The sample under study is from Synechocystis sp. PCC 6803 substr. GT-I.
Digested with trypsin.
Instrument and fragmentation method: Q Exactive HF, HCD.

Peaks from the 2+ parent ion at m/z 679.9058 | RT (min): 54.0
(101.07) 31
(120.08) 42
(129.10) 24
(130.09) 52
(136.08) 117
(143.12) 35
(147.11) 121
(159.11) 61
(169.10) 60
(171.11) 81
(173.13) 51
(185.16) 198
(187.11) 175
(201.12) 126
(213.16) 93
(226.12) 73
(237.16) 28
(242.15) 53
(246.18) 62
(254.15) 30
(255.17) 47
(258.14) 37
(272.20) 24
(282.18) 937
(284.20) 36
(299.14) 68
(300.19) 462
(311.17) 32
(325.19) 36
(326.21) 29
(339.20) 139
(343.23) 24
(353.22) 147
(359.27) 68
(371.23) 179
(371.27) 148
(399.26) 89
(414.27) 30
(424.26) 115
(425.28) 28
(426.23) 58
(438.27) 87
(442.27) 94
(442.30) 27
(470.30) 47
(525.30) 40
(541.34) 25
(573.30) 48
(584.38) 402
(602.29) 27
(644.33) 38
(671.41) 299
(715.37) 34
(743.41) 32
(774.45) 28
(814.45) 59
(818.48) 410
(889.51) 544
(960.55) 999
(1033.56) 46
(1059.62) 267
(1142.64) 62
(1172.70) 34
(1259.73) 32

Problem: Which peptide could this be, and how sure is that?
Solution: VSLVAAFSPQLVK
Confidence in the match: 99%

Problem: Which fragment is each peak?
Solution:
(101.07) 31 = immonium Q
(120.08) 42 = immonium F
(129.10) 24 = y1-H2O
(130.09) 52 = y1-NH3
(136.08) 117 = ?
(143.12) 35 = internal VA-CO
(147.11) 121 = y1
(159.11) 61 = a2
(169.10) 60 = b2-H2O
(171.11) 81 = internal VA
(173.13) 51 = internal SL-CO
(185.16) 198 = internal LV-CO
(187.11) 175 = b2
(201.12) 126 = internal SL
(213.16) 93 = internal LV
(226.12) 73 = internal PQ
(237.16) 28 = ?
(242.15) 53 = internal QL
(246.18) 62 = y2
(254.15) 30 = ?
(255.17) 47 = ?
(258.14) 37 = ?
(272.20) 24 = a3
(282.18) 937 = b3-H2O
(284.20) 36 = internal LVA
(299.14) 68 = ?
(300.19) 462 = b3
(311.17) 32 = ?
(325.19) 36 = ?
(326.21) 29 = ?
(339.20) 139 = internal PQL
(343.23) 24 = ?
(353.22) 147 = ?
(359.27) 68 = y3
(371.23) 179 = internal SLVA
(371.27) 148 = a4
(399.26) 89 = b4
(414.27) 30 = ?
(424.26) 115 = ?
(425.28) 28 = ?
(426.23) 58 = internal SPQL
(438.27) 87 = internal PQLV
(442.27) 94 = ?
(442.30) 27 = a5
(470.30) 47 = b5
(525.30) 40 = ?
(541.34) 25 = b6
(573.30) 48 = ?
(584.38) 402 = y5
(602.29) 27 = ?
(644.33) 38 = ?
(671.41) 299 = y6
(715.37) 34 = ?
(743.41) 32 = ?
(774.45) 28 = ?
(814.45) 59 = ?
(818.48) 410 = y7
(889.51) 544 = y8
(960.55) 999 = y9
(1033.56) 46 = ?
(1059.62) 267 = y10
(1142.64) 62 = ?
(1172.70) 34 = y11
(1259.73) 32 = y12

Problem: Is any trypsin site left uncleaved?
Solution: No missed sites.

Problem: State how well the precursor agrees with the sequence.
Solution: The computed m/z is 679.9057; the error is therefore +0.1 ppm.